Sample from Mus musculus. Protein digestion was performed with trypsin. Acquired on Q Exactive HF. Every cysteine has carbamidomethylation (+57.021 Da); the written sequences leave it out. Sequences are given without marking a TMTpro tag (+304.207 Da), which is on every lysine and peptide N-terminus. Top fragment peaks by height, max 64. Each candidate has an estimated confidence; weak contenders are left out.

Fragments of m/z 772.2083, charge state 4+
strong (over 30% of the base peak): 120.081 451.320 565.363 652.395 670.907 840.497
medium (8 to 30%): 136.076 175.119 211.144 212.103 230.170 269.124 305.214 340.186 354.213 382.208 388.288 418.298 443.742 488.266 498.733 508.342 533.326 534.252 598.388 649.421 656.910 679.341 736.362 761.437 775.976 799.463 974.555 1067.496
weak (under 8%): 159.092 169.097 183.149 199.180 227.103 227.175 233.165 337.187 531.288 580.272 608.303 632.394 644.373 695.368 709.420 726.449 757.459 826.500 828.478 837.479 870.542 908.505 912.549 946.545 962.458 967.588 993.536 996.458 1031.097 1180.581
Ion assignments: 451.32 is y1; 508.34 is y2; 565.36 is y3; 652.40 is y4; 799.46 is y5; 912.55 is y6; 418.30 is b1; 533.33 is b2; 632.39 is b3; 761.44 is b4; 908.51 is b5; 670.91 is b6^2; 775.98 is b8^2; 840.50 is b9^2; 974.56 is b12^2; 1031.10 is b13^2; 183.15 is internal-PL-CO; 199.18 is internal-IL-CO; 211.14 is internal-PL; 212.10 is internal-PN; 227.10 is internal-EP; 227.18 is internal-IL; 269.12 is internal-PNG; 340.19 is internal-PLE; 382.21 is internal-PNGI; 608.30 is internal-PLEPNG; 709.42 is internal-EFK; 120.08 is imm(F); 305.21 is intact tag
Ranking:
#1 LDVEFKPLEPNGILLFSGGK (prob. 99%)
PTMs: only the fixed ones; Precursor mass error: -0.1 ppm; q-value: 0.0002; Taxon: Mus musculus; Precursor neutral mass: 3084.804 Da
Likely co-fragmented peptide: DCVGPEVENACANPAAGTVILLENLR, charge 4, m/z 772.39; its peaks: 175.12 is y1; 531.29 is y4; 580.27 is b2; 644.37 is y5; 679.34 is b3; 736.36 is b4; 757.46 is y6; 870.54 is y7; 962.46 is b6